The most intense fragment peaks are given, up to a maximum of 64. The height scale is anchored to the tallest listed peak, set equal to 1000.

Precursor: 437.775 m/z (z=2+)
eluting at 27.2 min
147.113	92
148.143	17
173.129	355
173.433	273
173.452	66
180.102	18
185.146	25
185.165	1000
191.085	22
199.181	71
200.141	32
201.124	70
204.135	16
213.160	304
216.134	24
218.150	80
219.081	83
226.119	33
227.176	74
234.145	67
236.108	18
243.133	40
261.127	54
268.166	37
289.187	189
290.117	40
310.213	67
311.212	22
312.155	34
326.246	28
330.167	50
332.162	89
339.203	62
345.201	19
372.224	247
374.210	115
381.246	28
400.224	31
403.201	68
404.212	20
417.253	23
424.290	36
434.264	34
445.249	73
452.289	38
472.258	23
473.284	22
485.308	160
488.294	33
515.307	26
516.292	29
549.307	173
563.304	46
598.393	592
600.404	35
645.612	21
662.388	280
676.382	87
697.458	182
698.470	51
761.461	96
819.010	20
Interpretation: IVLLM(+15.99)AAK
Certainty: very high, 99%
Modified residues: oxidation on M5
Theoretical neutral mass: 873.5358 Da
Backbone bonds with an ion: 6 of 7
Taxon: Clostridioides difficile
Measured neutral mass: 873.535 Da
Order not shown by the fragments: L4-M5
Explained peaks: 147.113 y1; 185.165 a2; 200.141 y2-H2O; 201.124 y2-NH3; 213.160 b2; 218.150 y2; 289.187 y3; 290.117 internal M(+15.99)AA; 326.246 b3; 332.162 internal LM(+15.99)A; 372.224 y4-CH4SO; 374.210 internal LLM(+15.99); 403.201 internal LM(+15.99)AA; 445.249 internal LLM(+15.99)A; 485.308 y5-CH4SO; 549.307 y5; 598.393 y6-CH4SO; 662.388 y6; 697.458 y7-CH4SO; 761.461 y7

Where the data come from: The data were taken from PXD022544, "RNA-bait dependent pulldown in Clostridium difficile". Taxonomy: Clostridioides difficile 630. RNA-binding proteins of Clostridium difficile strain 630 were captured from cell lysate with biotinylated bait RNAs on streptavidin beads and identified by mass spectrometry. Experimental condition: strain: 630; material: cell lysate; extract: RNA-bait pull-down eluate (streptavidin beads). Digestion protease: trypsin. Note that the data were acquired on Orbitrap Fusion with HCD fragmentation.